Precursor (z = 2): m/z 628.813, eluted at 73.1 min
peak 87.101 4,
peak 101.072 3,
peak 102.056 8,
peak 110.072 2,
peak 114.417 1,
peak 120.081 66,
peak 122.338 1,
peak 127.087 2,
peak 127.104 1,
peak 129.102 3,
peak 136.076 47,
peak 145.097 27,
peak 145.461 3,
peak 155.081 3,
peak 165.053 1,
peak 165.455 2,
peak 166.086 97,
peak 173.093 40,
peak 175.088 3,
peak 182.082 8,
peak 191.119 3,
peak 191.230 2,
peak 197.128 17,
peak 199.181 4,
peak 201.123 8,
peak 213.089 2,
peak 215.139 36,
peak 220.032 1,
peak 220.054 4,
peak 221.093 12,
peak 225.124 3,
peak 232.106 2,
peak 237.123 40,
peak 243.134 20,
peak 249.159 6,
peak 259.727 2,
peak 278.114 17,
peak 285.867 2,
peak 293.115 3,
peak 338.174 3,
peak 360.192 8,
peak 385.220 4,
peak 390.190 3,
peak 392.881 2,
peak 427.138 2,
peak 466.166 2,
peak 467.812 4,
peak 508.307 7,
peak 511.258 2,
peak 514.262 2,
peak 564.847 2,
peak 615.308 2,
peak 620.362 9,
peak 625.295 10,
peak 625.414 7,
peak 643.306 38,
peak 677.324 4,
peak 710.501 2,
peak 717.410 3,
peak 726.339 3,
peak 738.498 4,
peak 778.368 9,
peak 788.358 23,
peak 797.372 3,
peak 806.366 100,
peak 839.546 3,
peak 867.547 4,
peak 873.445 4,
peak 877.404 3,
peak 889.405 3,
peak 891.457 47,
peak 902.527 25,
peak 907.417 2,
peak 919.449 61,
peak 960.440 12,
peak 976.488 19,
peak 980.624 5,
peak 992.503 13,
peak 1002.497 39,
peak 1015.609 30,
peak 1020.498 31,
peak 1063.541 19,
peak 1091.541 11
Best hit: EVREEYITAF
Match confidence: high
Molecular formula: C57H85N13O19
Theoretical neutral mass: 1255.6085 Da
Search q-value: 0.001
Protein: Ubiquitin-protein ligase E3C (UBE3C, Q15386)
Measured neutral mass: 1255.611 Da
Identified fragments:
166.09,y1
237.12,y2
338.17,y3
385.22,b3
514.26,b4
643.31,b5
806.37,b6
919.45,b7
1020.50,b8
1091.54,b9
625.30,b5-H2O
788.36,b6-H2O
1002.50,b8-H2O
102.06,a1
201.12,a2
615.31,a5
778.37,a6
891.46,a7
992.50,a8
1063.54,a9
145.10,int TA-CO
155.08,int TA-H2O
173.09,int TA
197.13,int IT-H2O
215.14,int IT
293.12,int EY
120.08,immonium F
136.08,immonium Y

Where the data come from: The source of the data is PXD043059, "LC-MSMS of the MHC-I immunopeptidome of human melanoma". The sample material stems from Homo sapiens. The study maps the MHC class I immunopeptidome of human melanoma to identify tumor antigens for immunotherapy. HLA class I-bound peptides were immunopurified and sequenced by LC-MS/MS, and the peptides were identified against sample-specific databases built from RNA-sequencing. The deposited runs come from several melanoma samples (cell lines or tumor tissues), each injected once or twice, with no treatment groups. Proteolytic digestion was not part of the sample preparation. The experiment used orbitrap as its mass spectrometer.